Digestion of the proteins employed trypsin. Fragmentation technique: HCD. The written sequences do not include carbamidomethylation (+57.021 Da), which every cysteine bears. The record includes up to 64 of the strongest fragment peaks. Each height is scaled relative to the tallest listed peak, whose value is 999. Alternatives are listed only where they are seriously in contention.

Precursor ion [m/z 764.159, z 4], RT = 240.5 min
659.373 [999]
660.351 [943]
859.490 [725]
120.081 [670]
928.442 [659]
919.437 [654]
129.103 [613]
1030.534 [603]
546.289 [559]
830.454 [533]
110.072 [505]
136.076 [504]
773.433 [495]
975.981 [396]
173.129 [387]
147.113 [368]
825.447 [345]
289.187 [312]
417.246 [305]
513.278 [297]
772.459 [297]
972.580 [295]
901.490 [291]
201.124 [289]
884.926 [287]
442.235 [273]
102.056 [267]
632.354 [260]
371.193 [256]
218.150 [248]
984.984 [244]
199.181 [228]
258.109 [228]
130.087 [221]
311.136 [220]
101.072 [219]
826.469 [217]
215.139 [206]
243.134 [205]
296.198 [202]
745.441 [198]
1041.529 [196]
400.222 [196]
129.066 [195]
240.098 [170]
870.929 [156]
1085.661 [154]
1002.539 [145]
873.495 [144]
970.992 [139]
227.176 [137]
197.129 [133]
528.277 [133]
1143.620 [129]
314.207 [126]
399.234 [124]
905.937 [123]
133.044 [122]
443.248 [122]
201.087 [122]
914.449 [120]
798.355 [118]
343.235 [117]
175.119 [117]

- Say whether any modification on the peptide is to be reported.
  No, there is none to report.

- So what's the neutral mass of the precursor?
  3052.607 Da, found by subtracting 1.00728 from the m/z and multiplying the difference by 4.

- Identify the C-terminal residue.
  Lysine [K].

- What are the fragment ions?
  y1 147.113, y2 218.150, y3 289.187, y4 417.246, y5 546.289, y6 659.373, y7 772.459, y8 859.490, y9 972.580, y10 1085.661, b5 513.278, b6 660.351, b7 773.433, b8 830.454, b9 901.490, b10 1030.534, b11 1143.620, b16²⁺ 884.926, b17²⁺ 928.442, b18²⁺ 984.984, b19²⁺ 1041.529, y1-H2O 129.103, y1-NH3 130.087, y2-NH3 201.124, y4-H2O 399.234, y4-NH3 400.222, y5-H2O 528.277, b17-H2O²⁺ 919.437, b18-H2O²⁺ 975.981, a6 632.354, a7 745.441, a9 873.495, a10 1002.539, internal-GA 129.066, internal-II-CO 199.181, internal-EA 201.087, internal-EL-CO 215.139, internal-II 227.176, internal-QE-H2O 240.098, internal-EL 243.134, internal-QE 258.109, internal-SII-H2O 296.198, internal-SII 314.207, internal-LEQ 371.193, internal-SILE 443.248, imm. Q 101.072, imm. E 102.056, imm. H 110.072, imm. F 120.081, imm. C(cam) 133.044

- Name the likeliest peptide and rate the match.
  GRVEAFLGAELCQEAHSIILSILEQAAK (99%)

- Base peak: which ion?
  The signal at m/z 659.373 is annotated y6: the last 6 residues (LEQAAK), charge 1+.

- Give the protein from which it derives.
  Glutathione S-transferase theta-2B (GSTT2B, P0CG30), residues 195 to 222; the same sequence is also encoded elsewhere (other genes: 1).

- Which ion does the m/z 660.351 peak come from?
  At m/z 660.351: b6, corresponding to the first 6 residues (GRVEAF), charge 1+.